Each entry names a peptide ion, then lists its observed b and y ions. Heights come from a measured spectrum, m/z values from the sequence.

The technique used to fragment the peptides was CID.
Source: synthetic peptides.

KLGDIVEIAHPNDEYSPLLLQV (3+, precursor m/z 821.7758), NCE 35
242.186:2% (b2)
246.145:4% (y2)
264.163:1% (b5^2+)
299.208:1% (b3)
359.229:6% (y3)
378.219:1% (b7^2+)
414.235:1% (b4)
470.279:1% (b9^2+)
472.313:2% (y4)
527.319:1% (b5)
538.809:1% (b10^2+)
585.397:1% (y5)
587.335:1% (b11^2+)
626.387:1% (b6)
644.356:1% (b12^2+)
682.450:12% (y6)
701.870:2% (b13^2+)
755.430:1% (b7)
762.888:3% (y13^2+)
766.391:4% (b14^2+)
769.482:4% (y7)
798.407:2% (y14^2+)
847.923:15% (b15^2+)
854.949:1% (y15^2+)
868.514:1% (b8)
891.439:57% (b16^2+)
919.470:1% (y16^2+)
932.545:1% (y8)
939.551:2% (b9)
939.965:2% (b17^2+)
969.004:1% (y17^2+)
996.507:56% (b18^2+)
1025.546:1% (y18^2+)
1053.049:100% (b19^2+)
1061.588:1% (y9)
1076.610:1% (b10)
1111.571:7% (y20^2+)
1168.113:1% (y21^2+)
1173.621:5% (b21^2+)
1173.663:5% (b11)
1176.615:1% (y10)
1287.706:1% (b12)
1290.658:1% (y11)
1387.710:1% (y12)
1402.733:1% (b13)
1524.769:1% (y13)
1531.775:1% (b14)
1595.806:1% (y14)
1694.838:1% (b15)
1781.870:1% (b16)
1992.007:1% (b18)

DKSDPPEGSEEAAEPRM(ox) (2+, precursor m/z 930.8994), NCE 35
322.154:1% (y2)
331.161:1% (b3)
419.207:14% (y3)
446.188:20% (b4)
457.199:1% (b9^2+)
518.224:1% (y9^2+)
543.241:1% (b5)
548.250:2% (y4)
586.241:1% (b11^2+)
611.256:1% (y11^2+)
619.287:2% (y5)
640.294:1% (b6)
657.278:1% (b13^2+)
659.783:2% (y12^2+)
690.324:4% (y6)
708.309:100% (y13^2+)
765.822:1% (y14^2+)
769.336:4% (b7)
770.326:1% (b15^2+)
809.339:1% (y15^2+)
819.367:3% (y7)
826.358:1% (b8)
848.376:2% (b16^2+)
873.386:11% (y16^2+)
913.390:2% (b9)
948.409:1% (y8)
1035.441:2% (y9)
1042.432:1% (b10)
1092.463:7% (y10)
1171.475:3% (b11)
1221.505:1% (y11)
1242.512:2% (b12)
1313.549:3% (b13)
1318.558:4% (y12)
1415.611:41% (y13)
1442.592:13% (b14)
1530.638:2% (y14)
1539.645:1% (b15)
1617.670:2% (y15)
1695.746:1% (b16)

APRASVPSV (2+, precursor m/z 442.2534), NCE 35
169.097:1% (b2)
205.118:4% (y2)
242.137:1% (b5^2+)
302.171:74% (y3)
325.198:3% (b3)
340.198:23% (b7^2+)
358.208:1% (y7^2+)
383.714:25% (b8^2+)
396.235:2% (b4)
401.239:3% (y4)
406.735:1% (y8^2+)
483.267:2% (b5)
488.271:1% (y5)
559.309:1% (y6)
582.336:100% (b6)
679.389:22% (b7)
715.410:1% (y7)
766.421:5% (b8)
812.462:1% (y8)

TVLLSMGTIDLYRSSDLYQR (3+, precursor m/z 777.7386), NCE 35
290.166:1% (y4^2+)
303.178:1% (y2)
314.207:11% (b3)
391.196:1% (y6^2+)
427.292:8% (b4)
434.712:1% (y7^2+)
466.241:2% (y3)
512.762:5% (y8^2+)
514.324:14% (b5)
579.325:5% (y4)
594.294:7% (y9^2+)
645.364:10% (b6)
650.836:7% (y10^2+)
694.352:4% (y5)
702.385:7% (b7)
708.349:10% (y11^2+)
732.400:4% (b13^2+)
764.891:7% (y12^2+)
781.384:1% (y6)
803.433:3% (b8)
815.415:16% (y13^2+)
819.432:2% (b15^2+)
843.926:77% (y14^2+)
868.416:5% (y7)
909.446:34% (y15^2+)
933.487:1% (b17^2+)
952.962:100% (y16^2+)
1024.517:1% (y8)
1031.544:2% (b10)
1079.048:1% (b19^2+)
1115.580:1% (y19^2+)
1144.628:1% (b11)
1187.580:1% (y9)
1300.664:1% (y10)
1463.793:1% (b13)

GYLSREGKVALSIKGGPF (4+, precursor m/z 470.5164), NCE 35
166.086:13% (y1)
221.092:19% (b2)
253.142:2% (y5^2+)
263.139:10% (y2)
289.158:3% (b5^2+)
309.684:11% (y6^2+)
320.160:2% (y3)
330.850:1% (b9^3+)
334.176:7% (b3)
353.200:23% (y7^2+)
353.680:23% (b6^2+)
354.529:2% (b10^3+)
372.897:1% (y11^3+)
377.182:10% (y4)
382.190:1% (b7^2+)
392.224:15% (b11^3+)
409.742:6% (y8^2+)
421.208:25% (b4)
421.235:25% (b12^3+)
445.261:5% (y9^2+)
446.238:6% (b8^2+)
458.930:37% (b13^3+)
486.952:3% (y14^3+)
495.772:4% (b9^2+)
501.628:6% (b14^3+)
505.277:35% (y5)
515.963:55% (y15^3+)
520.635:3% (b15^3+)
531.291:18% (b10^2+)
553.658:100% (y16^3+)
558.842:5% (y11^2+)
571.993:72% (b17^3+)
577.309:3% (b5)
587.353:3% (y12^2+)
587.833:42% (b11^2+)
608.012:5% (y17^3+)
618.361:15% (y6)
631.349:46% (b12^2+)
651.874:4% (y13^2+)
687.891:36% (b13^2+)
705.393:12% (y7)
706.352:8% (b6)
729.925:1% (y14^2+)
751.938:1% (b14^2+)
763.373:1% (b7)
773.441:2% (y15^2+)
780.449:1% (b15^2+)
808.960:1% (b16^2+)
818.477:1% (y8)
857.486:1% (b17^2+)
891.468:1% (b8)
911.515:1% (y17^2+)
988.583:1% (y10)
990.537:1% (b9)
1116.678:1% (y11)

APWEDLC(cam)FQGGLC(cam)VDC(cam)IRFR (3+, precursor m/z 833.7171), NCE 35
296.190:2% (y4^2+)
322.187:2% (y2)
355.176:8% (b3)
376.205:22% (y5^2+)
433.719:4% (y6^2+)
478.288:2% (y3)
483.253:4% (y7^2+)
484.219:12% (b4)
563.268:7% (y8^2+)
591.373:5% (y4)
599.246:10% (b5)
619.810:4% (y9^2+)
648.321:12% (y10^2+)
676.832:36% (y11^2+)
712.330:16% (b6)
740.861:23% (y12^2+)
751.403:16% (y5)
814.395:54% (y13^2+)
866.430:2% (y6)
872.361:10% (b7)
894.411:92% (y14^2+)
950.953:77% (y15^2+)
965.499:5% (y7)
1019.429:12% (b8)
1072.987:100% (y17^2+)
1089.482:7% (b18^2+)
1125.529:2% (y8)
1163.016:6% (b19^2+)
1204.509:11% (b10)
1214.553:4% (y19^2+)
1238.613:2% (y9)
1261.531:1% (b11)
1295.635:2% (y10)
1352.656:3% (y11)
1374.615:2% (b12)
1480.715:1% (y12)
1534.645:1% (b13)
1633.714:1% (b14)
1748.741:3% (b15)